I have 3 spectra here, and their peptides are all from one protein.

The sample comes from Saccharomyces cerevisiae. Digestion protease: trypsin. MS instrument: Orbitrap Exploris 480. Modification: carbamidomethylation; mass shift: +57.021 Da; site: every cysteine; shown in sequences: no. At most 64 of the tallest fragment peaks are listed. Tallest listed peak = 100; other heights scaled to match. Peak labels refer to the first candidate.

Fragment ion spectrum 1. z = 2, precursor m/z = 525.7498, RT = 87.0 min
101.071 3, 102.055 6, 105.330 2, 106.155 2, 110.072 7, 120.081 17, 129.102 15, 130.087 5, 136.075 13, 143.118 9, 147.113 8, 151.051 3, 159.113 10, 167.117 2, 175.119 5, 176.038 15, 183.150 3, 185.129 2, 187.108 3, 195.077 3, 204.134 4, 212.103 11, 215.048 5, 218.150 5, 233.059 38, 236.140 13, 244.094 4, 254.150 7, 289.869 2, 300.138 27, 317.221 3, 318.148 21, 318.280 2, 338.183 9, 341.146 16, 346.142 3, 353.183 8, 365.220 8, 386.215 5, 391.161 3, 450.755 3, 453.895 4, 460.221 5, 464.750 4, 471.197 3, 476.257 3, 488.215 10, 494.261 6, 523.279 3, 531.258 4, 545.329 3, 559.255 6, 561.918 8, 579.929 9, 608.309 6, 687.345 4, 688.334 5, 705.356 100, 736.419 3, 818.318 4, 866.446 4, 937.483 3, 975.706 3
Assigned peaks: 147.11 is y1 +K; 218.15 is y2 +A; 365.22 is y3 +F; 494.26 is y4 +E; 608.31 is y5 +N; 705.36 is y6 +P; 353.18 is y6^2; 176.04 is b1 +[Formyl]-M[Oxidation]; 233.06 is b2 +G; 346.14 is b3 +I; 129.10 is y1-18; 130.09 is y1-17; 476.26 is y4-18; 687.35 is y6-18; 688.33 is y6-17; 215.05 is b2-18; 318.15 is a3; 212.10 is internal-PN; 244.09 is internal-NE; 341.15 is internal-PNE; 391.16 is internal-NEF; 488.22 is internal-PNEF; 559.26 is internal-PNEFA; 102.06 is Imm-E; 120.08 is Imm-F
Assignment: [Formyl]-M[Oxidation]GIPNEFAK
How sure: 0.90
Also possible: none close

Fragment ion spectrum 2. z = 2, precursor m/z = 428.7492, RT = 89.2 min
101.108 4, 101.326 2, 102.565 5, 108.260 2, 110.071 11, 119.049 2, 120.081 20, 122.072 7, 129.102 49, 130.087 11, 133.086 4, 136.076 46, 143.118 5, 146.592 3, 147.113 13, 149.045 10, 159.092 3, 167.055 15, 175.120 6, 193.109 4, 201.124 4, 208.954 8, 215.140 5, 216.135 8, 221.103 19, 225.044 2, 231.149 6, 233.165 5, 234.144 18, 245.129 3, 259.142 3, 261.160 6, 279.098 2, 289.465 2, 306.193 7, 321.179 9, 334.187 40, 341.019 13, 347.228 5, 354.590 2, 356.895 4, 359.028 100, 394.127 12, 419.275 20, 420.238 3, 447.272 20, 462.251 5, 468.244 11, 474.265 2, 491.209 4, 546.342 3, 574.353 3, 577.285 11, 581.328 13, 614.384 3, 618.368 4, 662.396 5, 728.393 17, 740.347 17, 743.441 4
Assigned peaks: 147.11 is y1 +K; 234.14 is y2 +S; 321.18 is y3 +S; 468.24 is y4 +F; 581.33 is y5 +I; 728.39 is y6 +F; 129.10 is y1-18; 130.09 is y1-17; 216.14 is y2-18; 259.14 is b2-17; 101.11 is a1; 420.24 is prec-17^2; 120.08 is Imm-F
Assignment: KFIFSSK
How sure: 0.99
Also possible: none close

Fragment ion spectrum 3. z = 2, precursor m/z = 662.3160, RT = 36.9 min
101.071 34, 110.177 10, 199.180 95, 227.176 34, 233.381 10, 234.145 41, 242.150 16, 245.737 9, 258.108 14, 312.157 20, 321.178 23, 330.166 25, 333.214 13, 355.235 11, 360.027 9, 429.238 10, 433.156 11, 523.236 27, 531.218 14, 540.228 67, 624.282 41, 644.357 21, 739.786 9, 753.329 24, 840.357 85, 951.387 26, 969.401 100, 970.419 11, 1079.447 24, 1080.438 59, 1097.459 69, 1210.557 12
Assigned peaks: 234.15 is y2 +SK; 321.18 is y3 +S; 523.24 is y5 +SN[Deamidated]; 624.28 is y6 +T; 753.33 is y7 +E; 840.36 is y8 +S; 969.40 is y9 +E; 1097.46 is y10 +Q; 1210.56 is y11 +L; 227.18 is b2 +IL; 355.24 is b3 +Q; 951.39 is y9-18; 1079.45 is y10-18; 1080.44 is y10-17; 540.23 is y10-18^2; 199.18 is a2; 242.15 is internal-LQ; 258.11 is internal-QE; 433.16 is internal-ETSN[Deamidated]; 101.07 is Imm-Q
Assignment: ILQESETSN[Deamidated]SSK
How sure: 0.95
Also possible: none close

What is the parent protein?
MIOREX complex component 9 (MRX9, Q07349).

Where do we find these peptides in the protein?
KFIFSSK (107-113), MGIPNEFAK (219-227), ILQESETSNSSK (359-370).

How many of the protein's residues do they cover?
Out of 420 residues, 28; that is 7%.